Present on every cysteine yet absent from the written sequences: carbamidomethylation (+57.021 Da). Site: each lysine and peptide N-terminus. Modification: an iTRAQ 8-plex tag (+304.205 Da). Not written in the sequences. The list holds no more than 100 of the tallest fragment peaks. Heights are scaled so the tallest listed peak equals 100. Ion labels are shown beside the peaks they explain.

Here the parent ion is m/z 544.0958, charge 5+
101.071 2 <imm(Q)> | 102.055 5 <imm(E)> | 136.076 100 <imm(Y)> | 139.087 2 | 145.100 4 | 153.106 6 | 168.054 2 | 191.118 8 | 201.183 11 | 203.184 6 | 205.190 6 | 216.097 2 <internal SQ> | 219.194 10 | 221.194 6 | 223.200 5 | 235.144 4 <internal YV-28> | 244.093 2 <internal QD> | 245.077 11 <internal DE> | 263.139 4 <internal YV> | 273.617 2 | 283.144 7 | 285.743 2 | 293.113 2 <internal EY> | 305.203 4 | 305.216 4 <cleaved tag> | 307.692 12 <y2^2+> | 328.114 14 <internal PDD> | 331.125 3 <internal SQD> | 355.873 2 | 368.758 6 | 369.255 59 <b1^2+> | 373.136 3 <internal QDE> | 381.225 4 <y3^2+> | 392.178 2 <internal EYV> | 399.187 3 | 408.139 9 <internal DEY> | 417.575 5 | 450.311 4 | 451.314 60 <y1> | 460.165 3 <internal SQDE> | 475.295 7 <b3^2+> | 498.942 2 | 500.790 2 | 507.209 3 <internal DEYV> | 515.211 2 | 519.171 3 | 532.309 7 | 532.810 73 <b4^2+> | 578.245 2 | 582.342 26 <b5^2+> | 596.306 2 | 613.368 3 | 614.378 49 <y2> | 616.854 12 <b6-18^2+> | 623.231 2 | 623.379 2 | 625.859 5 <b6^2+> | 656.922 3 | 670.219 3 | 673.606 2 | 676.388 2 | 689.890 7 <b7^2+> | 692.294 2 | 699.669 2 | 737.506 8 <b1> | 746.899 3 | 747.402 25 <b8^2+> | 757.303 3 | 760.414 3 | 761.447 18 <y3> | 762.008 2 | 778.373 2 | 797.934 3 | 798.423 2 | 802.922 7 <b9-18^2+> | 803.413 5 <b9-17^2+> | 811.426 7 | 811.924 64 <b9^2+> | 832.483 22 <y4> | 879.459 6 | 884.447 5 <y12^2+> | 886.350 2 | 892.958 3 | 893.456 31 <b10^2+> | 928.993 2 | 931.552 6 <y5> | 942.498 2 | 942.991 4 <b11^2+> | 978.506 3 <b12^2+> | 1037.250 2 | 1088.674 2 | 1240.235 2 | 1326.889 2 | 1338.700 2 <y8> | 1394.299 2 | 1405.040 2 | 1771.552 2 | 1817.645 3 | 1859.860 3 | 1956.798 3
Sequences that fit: {"KPDDVSQDEYVAFYK": "confident, 99%"}
Elemental formula: C103[13C]21H190N27[15N]3O37
Monoisotopic mass: 2715.4524 Da
Precursor error: -3.6 ppm
Matched intensity: 77%
Neutral mass: 2715.443 Da

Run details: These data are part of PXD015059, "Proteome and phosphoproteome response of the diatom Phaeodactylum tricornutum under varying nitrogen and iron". Sample origin: Phaeodactylum tricornutum. Sample details: material: cells; fraction: fraction 2. Spectra were acquired on LTQ Orbitrap Velos.